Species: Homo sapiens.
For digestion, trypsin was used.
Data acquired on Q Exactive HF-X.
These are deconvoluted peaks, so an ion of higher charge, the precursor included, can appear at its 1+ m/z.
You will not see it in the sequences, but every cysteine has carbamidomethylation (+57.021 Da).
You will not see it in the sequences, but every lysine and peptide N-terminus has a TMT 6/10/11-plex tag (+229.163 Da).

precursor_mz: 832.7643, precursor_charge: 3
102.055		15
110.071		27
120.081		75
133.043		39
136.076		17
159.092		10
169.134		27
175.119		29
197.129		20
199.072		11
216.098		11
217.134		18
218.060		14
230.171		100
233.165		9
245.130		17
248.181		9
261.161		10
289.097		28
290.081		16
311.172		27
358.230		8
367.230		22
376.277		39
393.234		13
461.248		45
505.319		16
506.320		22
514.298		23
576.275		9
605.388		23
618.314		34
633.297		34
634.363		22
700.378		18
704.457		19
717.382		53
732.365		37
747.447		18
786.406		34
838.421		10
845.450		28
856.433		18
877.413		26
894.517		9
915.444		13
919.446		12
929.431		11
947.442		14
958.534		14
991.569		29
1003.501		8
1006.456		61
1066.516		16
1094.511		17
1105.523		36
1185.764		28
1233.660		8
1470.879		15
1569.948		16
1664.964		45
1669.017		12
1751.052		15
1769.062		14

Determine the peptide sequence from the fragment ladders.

The precursor, m/z 832.7643 with charge state 3+, has neutral mass 2495.271 Da.

For the y series, read from the C-terminus and start from water plus a proton (19.018):
y1 376.277: +357.259 = K(+229.16)
y2 505.319: +129.042 = E
y3 634.363: +129.044 = E
y4 747.447: +113.084 = L/I
y5 894.517: +147.070 = F
y6 991.569: +97.052 = P
MH+ - last y ion: 1504.71 = a gap, left open

The b ladder begins at 1.007 (a proton) and is read from the N-terminus:
b1 367.230: +366.223 = H with the terminal +229.16
b2 514.298: +147.068 = F
b3 700.378: +186.080 = W
b5 947.442: +247.064 = a gap consistent with C(+57.02) + S
b6 1094.511: +147.069 = F

The complement of y 991.569 lies 411.21 from b 1094.511: a gap, left open

Putting the steps together: HFW[247.064 Da]F[411.21 Da]PFLEEK. This is not a full sequence. Any L could be I.

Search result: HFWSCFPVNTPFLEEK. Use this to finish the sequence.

247.064: SC[Carbamidomethyl], 247.063 by calculation
411.21: PVNT, 411.212 by calculation
Whole peptide: calculated 2495.271 Da, measured 2495.271.

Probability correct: 99%
Peak annotations:
102.06,E immonium
110.07,H immonium
120.08,F immonium
133.04,C(cam) immonium
159.09,W immonium
230.17,tag ion
311.17,internal PVN
367.23,b1
376.28,y1
505.32,y2
514.30,b2
634.36,y3
700.38,b3
747.45,y4
894.52,y5
919.45,a5
929.43,b5-H2O
947.44,b5
991.57,y6
1066.52,a6
1094.51,b6